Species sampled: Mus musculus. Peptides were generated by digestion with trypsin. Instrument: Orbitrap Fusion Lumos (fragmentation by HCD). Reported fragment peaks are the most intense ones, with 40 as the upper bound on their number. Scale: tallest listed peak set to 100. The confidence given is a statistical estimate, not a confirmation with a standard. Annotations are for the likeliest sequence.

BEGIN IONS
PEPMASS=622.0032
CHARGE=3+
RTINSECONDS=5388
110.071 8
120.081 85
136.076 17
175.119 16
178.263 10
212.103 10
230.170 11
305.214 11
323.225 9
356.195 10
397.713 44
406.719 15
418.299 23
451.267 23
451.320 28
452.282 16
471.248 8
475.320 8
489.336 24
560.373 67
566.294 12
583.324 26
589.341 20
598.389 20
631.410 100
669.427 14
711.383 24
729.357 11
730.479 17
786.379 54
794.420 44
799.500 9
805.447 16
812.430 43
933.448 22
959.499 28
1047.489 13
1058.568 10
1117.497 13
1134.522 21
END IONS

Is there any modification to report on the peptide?
Yes, it is modified: a TMTpro tag on the N-terminus.

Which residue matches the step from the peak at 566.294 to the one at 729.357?
The interval measures 163.063 and matches tyrosine (Y), residue mass 163.063.

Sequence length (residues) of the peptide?
Number of residues: 14.

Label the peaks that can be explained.
* 120.081 = immonium F
* 136.076 = immonium Y
* 175.119 = y1
* 305.214 = tag ion
* 418.299 = b1
* 451.267 = y3
* 489.336 = b2
* 560.373 = b3
* 566.294 = y4
* 631.410 = b4
* 729.357 = y5
* 730.479 = b5
* 786.379 = y6
* 799.500 = b6-H2O
* 933.448 = y7
* 1047.489 = y8
* 1117.497 = y9-NH3
* 1134.522 = y9

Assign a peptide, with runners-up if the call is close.
[TMTpro]-LAAAVSNFGYDLYR
Chance of being right: 99%

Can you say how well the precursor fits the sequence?
We calculate m/z 622.0023, so the error is +1.4 ppm.

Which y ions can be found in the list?
y1, y3, y4, y5, y6, y7, y8 and y9.

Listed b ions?
b1, b2, b3, b4 and b5.

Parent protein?
Pigment epithelium-derived factor (Serpinf1, P97298), residues 53 to 66; number of other genes with the same peptide: 1.